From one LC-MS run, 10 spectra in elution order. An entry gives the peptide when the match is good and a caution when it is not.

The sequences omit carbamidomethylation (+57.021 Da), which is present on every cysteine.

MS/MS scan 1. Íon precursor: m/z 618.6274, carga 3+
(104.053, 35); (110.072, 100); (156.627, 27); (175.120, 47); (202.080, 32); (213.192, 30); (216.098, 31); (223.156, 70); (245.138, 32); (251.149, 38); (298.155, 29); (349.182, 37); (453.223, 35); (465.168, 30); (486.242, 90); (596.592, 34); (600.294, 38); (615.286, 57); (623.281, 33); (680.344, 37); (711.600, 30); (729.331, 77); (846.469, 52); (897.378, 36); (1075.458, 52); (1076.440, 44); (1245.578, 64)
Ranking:
#1 SN(deam)RHIAVTNMNEHSSR - probable
Peak annotations: 110.072 Imm-H, 486.242 y4, 729.331 y6, 223.156 internal HI-CO, 1245.578 y11, 615.286 y5, 1075.458 y9, 175.120 y1, 251.149 internal HI, 680.344 b6, 349.182 y3, 104.053 Imm-M, 623.281 y11++, 216.098 internal TN

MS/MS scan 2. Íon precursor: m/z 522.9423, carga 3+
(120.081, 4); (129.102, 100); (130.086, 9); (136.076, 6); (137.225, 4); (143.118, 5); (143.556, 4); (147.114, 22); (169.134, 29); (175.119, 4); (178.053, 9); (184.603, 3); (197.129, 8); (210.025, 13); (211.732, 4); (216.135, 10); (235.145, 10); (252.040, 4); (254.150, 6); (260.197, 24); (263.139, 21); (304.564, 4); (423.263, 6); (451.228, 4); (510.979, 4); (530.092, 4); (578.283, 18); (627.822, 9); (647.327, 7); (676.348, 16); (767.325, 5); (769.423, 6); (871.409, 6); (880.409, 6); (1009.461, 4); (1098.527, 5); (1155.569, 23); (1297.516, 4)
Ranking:
#1 SKPVGGGLSHEELEK - confident
Peak annotations: 129.102 y1-H2O, 1155.569 y11, 147.114 y1, 578.283 y11++, 676.348 y13++, 216.135 b2, 235.145 b5++, 130.086 y1-NH3, 627.822 y12++, 647.327 y5, 871.409 y7, 254.150 internal PVG

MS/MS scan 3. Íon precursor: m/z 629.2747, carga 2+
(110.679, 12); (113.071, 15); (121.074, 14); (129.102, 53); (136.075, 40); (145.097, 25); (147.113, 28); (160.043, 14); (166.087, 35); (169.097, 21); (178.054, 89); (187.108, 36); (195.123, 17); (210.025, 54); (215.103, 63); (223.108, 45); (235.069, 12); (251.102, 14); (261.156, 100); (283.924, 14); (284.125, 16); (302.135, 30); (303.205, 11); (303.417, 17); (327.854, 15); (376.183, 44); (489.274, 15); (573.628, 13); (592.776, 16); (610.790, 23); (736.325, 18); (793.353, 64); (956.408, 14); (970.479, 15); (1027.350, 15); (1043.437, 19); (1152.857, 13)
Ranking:
#1 VDSYGSCLN(deam)NK - probable
#2 VDSYGSCLNN(deam)K - unlikely
Peak annotations under the best match: 261.156 y2, 793.353 y7, 215.103 b2, 129.102 y1-H2O, 223.108 internal SY-CO, 376.183 y3, 136.075 Imm-Y, 187.108 a2, 302.135 b3, 147.113 y1, 1043.437 y9, 736.325 y6, 284.125 b3-H2O, 956.408 y8, 251.102 internal SY

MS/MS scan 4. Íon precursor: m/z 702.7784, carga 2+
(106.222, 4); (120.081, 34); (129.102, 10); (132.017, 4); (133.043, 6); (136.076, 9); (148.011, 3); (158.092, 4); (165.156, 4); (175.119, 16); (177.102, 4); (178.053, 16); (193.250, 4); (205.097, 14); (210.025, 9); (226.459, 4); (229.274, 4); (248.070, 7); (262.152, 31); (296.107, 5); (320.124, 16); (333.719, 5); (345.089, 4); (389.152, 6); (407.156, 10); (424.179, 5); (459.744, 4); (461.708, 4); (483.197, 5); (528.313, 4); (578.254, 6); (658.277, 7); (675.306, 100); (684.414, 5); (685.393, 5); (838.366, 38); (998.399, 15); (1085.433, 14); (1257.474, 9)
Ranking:
#1 FGDSCYPSNDSR - confident
Peak annotations: 675.306 y6, 838.366 y7, 120.081 Imm-F, 262.152 y2, 175.119 y1, 320.124 b3, 998.399 y8, 205.097 b2, 1085.433 y9, 407.156 b4, 136.076 Imm-Y, 1257.474 y11, 658.277 y6-NH3, 248.070 internal SC, 133.043 Imm-C(cam), 578.254 y5, 177.102 a2, 158.092 y1-NH3

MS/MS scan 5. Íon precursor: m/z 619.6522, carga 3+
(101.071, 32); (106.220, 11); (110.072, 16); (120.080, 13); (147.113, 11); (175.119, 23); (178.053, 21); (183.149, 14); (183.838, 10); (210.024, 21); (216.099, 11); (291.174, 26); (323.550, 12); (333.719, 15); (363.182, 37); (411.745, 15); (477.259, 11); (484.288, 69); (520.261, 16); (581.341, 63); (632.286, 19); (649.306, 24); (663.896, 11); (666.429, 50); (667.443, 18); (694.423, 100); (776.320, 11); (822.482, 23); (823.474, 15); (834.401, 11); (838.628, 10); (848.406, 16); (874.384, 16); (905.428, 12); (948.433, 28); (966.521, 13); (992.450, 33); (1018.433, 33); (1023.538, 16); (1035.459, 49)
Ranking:
#1 VRVEPIQSGGGQER(cit)GMR - probable
Peak annotations: 694.423 b6, 484.288 b4, 581.341 b5, 666.429 a6, 1035.459 y10, 363.182 y3, 1018.433 y10-NH3, 101.071 Imm-Q, 948.433 y9, 291.174 b5++, 649.306 y5, 822.482 b7, 175.119 y1, 632.286 y5-NH3, 520.261 y4, 874.384 y8-NH3, 411.745 b7++, 120.080 b2-NH3++, 216.099 internal QS

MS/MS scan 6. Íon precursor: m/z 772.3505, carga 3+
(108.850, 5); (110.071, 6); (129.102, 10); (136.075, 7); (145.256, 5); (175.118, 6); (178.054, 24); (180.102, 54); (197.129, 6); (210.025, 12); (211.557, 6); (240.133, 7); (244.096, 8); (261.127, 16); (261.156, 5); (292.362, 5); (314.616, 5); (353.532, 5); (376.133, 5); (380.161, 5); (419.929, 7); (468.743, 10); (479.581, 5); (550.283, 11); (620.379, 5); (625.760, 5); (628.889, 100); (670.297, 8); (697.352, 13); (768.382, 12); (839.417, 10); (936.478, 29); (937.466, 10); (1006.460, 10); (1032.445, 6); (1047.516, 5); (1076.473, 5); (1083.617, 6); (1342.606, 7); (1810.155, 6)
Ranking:
#1 IM(ox)METGHRYN(deam)EPAAFSTTNK - probable
Peak annotations: 936.478 y9, 261.127 b2, 697.352 y6, 768.382 y7, 550.283 y5, 129.102 y1-H2O, 839.417 y8, 468.743 y9++, 136.075 Imm-Y, 240.133 internal PAA, 110.071 Imm-H, 197.129 b2-CH4SO, 1047.516 y10-H2O, 261.156 y2

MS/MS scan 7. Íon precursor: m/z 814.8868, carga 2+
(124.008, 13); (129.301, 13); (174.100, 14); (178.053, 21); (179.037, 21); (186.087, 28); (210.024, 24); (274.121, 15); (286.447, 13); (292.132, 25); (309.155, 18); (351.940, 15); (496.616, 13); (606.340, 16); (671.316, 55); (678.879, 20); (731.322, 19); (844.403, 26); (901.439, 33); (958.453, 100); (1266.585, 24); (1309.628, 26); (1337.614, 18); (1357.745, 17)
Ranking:
#1 RQQSACIGGPPNACL - probable
Peak annotations: 958.453 b9, 671.316 y6, 901.439 b8, 186.087 internal NA, 844.403 b7, 292.132 y2, 1266.585 b12, 731.322 b6, 309.155 internal PPN, 1337.614 b13, 274.121 y2-H2O

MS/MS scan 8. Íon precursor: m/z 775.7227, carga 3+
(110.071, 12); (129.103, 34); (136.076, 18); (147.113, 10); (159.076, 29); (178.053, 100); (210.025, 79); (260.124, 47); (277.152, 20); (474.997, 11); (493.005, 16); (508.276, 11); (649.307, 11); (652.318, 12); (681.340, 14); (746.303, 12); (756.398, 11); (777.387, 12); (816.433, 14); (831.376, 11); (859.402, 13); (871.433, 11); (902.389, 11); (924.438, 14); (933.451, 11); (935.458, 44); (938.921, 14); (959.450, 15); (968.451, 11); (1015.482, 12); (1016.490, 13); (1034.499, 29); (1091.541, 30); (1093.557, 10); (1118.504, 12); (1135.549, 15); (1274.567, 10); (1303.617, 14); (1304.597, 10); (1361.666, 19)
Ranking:
#1 KYSQGNVSAVGVTYDGHTALTR(cit) - possible
Peak annotations: 260.124 y2-NH3, 935.458 b9, 1091.541 b11, 159.076 y1-NH3, 1034.499 y9, 277.152 y2, 136.076 Imm-Y, 959.450 b19-H2O++, 1135.549 y10, 924.438 b18-NH3++, 1016.490 y9-H2O, 110.071 Imm-H, 777.387 b7, 1118.504 y10-NH3, 968.451 b19++, 871.433 y8, 756.398 y7

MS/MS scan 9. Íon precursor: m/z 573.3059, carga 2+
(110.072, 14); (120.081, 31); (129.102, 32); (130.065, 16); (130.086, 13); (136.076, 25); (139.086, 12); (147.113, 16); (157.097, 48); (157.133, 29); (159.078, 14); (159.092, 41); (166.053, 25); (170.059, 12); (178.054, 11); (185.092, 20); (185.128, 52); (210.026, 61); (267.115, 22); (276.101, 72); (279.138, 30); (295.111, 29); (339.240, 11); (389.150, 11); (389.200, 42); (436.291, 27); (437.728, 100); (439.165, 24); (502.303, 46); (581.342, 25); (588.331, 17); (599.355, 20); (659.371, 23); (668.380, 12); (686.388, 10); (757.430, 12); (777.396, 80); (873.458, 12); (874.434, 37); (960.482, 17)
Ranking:
#1 IASPPLKYPC - confident
Peak annotations: 437.728 y7++, 777.396 y6, 276.101 y2, 185.128 b2, 157.097 internal SP-CO, 502.303 internal PLKY, 389.200 y6++, 157.133 a2, 436.291 internal PPLK, 136.076 Imm-Y, 439.165 y3, 185.092 internal SP, 599.355 internal PPLKY, 159.078 internal AS, 339.240 internal PLK

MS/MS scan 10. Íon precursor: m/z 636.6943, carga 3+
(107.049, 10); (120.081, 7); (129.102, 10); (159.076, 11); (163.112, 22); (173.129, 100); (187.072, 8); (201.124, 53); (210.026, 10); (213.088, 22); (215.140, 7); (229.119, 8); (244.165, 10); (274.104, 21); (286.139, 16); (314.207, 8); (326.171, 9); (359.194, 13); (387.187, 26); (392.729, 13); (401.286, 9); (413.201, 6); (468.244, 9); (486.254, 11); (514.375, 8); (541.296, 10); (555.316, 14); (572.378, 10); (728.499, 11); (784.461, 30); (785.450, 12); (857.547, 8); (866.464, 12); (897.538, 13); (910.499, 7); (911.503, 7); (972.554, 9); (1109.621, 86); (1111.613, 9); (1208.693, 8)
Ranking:
#1 SILTGDIVPDLPDSLKPK - probable
Peak annotations: 173.129 a2, 1109.621 y10, 201.124 b2, 784.461 y7, 387.187 internal LTGD, 213.088 internal PD, 274.104 internal TGD, 286.139 internal GDI, 555.316 y10++, 897.538 y8, 392.729 y7++, 159.076 internal TG, 572.378 y5, 244.165 y2, 129.102 y1-H2O, 541.296 internal PDSLK, 326.171 internal PDL, 1208.693 y11, 229.119 internal DI, 314.207 b3, 215.140 internal LT, 413.201 internal LPDS

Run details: The digestion used trypsin. Precursors were fragmented using HCD; instrument: Q Exactive.